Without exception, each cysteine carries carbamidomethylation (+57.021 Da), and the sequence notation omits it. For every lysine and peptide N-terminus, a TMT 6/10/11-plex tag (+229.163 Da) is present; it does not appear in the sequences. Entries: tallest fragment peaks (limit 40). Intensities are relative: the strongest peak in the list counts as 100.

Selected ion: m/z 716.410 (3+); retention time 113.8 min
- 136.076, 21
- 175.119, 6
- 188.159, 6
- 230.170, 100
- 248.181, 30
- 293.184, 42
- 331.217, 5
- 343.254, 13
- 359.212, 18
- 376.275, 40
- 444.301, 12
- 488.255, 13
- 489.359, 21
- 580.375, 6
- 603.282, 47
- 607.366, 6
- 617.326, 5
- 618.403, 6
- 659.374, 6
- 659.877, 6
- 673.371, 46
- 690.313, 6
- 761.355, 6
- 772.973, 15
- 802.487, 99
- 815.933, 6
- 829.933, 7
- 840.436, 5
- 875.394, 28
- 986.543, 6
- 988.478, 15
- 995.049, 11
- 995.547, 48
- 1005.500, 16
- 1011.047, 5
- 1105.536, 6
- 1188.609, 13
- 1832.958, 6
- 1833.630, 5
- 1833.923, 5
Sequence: EEDSANLKPSELK
ID confidence: very strong, 99%
Mods: only the fixed ones
Elemental formula: C85[13C]12H162N19[15N]3O31
Monoisotopic mass: 2146.2090 Da
Taxon: Homo sapiens
Observed mass: 2146.208 Da
Residues whose order the peaks leave open: P9-S10
Peak assignments: 376.28 = y1; 489.36 = y2; 618.40 = y3; 802.49 = y5; 580.38 = y6++; 772.97 = y10++; 359.21 = b1; 488.26 = b2; 603.28 = b3; 690.31 = b4; 761.36 = b5; 875.39 = b6; 988.48 = b7; 673.37 = b8++; 829.93 = b11++; 331.22 = a1; 230.17 = cleaved tag

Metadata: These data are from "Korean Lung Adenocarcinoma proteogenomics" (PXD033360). The sample was prepared from Homo sapiens. Protein digestion was performed with trypsin. Acquisition details: instrument Q Exactive, fragmentation HCD.